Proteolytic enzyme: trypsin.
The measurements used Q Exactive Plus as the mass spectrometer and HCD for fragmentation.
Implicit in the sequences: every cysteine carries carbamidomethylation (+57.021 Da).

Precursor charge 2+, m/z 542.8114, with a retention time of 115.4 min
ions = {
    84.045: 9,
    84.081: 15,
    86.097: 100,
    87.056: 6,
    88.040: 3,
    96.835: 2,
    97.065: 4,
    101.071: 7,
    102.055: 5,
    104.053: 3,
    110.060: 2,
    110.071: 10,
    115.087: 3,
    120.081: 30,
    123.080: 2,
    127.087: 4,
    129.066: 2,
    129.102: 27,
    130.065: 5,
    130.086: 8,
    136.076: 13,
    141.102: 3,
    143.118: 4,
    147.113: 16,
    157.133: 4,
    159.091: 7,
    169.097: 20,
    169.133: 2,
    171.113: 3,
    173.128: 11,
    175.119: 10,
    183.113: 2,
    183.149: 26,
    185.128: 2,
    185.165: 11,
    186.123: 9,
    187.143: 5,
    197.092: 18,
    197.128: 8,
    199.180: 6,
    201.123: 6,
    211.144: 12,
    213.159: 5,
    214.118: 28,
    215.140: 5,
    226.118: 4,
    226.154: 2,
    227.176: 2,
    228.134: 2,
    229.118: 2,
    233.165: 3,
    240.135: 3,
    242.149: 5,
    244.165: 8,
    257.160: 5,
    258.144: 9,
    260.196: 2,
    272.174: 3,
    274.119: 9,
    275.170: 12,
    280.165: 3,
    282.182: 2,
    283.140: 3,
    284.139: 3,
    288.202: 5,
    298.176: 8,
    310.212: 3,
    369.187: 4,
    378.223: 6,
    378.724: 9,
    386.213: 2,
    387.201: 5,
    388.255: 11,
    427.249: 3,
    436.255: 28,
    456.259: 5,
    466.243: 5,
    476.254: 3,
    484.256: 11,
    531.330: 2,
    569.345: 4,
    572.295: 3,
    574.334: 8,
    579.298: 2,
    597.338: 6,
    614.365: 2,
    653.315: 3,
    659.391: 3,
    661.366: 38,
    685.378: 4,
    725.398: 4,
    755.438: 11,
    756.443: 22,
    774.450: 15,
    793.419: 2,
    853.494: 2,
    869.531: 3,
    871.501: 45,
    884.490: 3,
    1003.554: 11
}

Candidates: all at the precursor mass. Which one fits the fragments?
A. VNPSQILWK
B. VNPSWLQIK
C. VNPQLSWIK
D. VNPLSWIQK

D, which is VNPLSWIQK.

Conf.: firm
Interpreted peaks: imm. Q-NH3 (84.05); imm. K-NH3 (84.08); imm. L/I (86.10); imm. N (87.06); imm. Q (101.07); y1-H2O (129.10); y1-NH3 (130.09); y1 (147.11); imm. W (159.09); internal LS-CO (173.13); internal LS-H2O (183.11); internal PL-CO (183.15); a2 (186.12); b2-NH3 (197.09); internal LS (201.12); internal PL (211.14); b2 (214.12); internal IQ (242.15); y2-H2O (257.16); y2-NH3 (258.14); internal SW (274.12); y2 (275.17); internal PLS-H2O (280.17); internal PLS (298.18); y6-H2O^2 (378.72); internal LSW (387.20); y3 (388.26); y7-H2O^2 (427.25); y7^2 (436.26); internal PLSW (484.26); y4 (574.33); internal PLSWI (597.34); y5 (661.37); internal PLSWIQ (725.40); y6-H2O (756.44); y6 (774.45); b7-NH3 (793.42); y7-H2O (853.49); y7 (871.50)